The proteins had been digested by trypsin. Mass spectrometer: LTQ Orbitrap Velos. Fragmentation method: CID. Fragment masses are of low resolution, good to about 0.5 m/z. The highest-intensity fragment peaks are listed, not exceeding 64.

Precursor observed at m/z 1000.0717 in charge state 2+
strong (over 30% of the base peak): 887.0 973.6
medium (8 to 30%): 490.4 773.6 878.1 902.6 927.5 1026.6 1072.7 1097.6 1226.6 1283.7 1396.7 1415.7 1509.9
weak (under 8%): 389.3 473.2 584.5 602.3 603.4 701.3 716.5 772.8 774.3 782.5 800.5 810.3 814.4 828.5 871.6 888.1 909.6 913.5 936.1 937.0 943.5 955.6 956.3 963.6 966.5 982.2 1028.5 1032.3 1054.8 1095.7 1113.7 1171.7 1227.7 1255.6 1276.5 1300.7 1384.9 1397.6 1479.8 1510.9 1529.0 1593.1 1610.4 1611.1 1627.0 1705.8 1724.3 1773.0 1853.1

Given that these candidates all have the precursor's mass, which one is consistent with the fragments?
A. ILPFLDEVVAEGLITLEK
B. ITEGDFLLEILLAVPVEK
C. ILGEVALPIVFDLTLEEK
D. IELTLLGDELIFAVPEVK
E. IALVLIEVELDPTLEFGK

The answer is ILPFLDEVVAEGLITLEK, option A. Count the b and y ions that match: 27 for A, 4 for B, 6 for C, 4 for D and 2 for E.

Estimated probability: 0.99
Peak assignments: 389.3 (y3); 490.4 (y4); 584.5 (b5); 603.4 (y5); 716.5 (y6); 773.6 (y7); 800.5 (a7); 828.5 (b7); 878.1 (y16-18^2); 887.0 (y16^2); 902.6 (y8); 909.6 (b8-18); 927.5 (b8); 943.5 (y17^2); 955.6 (y9-18); 973.6 (y9); 1026.6 (b9); 1072.7 (y10); 1097.6 (b10); 1171.7 (y11); 1226.6 (b11); 1227.7 (b11+i); 1283.7 (b12); 1300.7 (y12); 1396.7 (b13); 1397.6 (b13+i); 1415.7 (y13); 1509.9 (b14); 1529.0 (y14); 1611.1 (b15); 1773.0 (y16); 1853.1 (b17)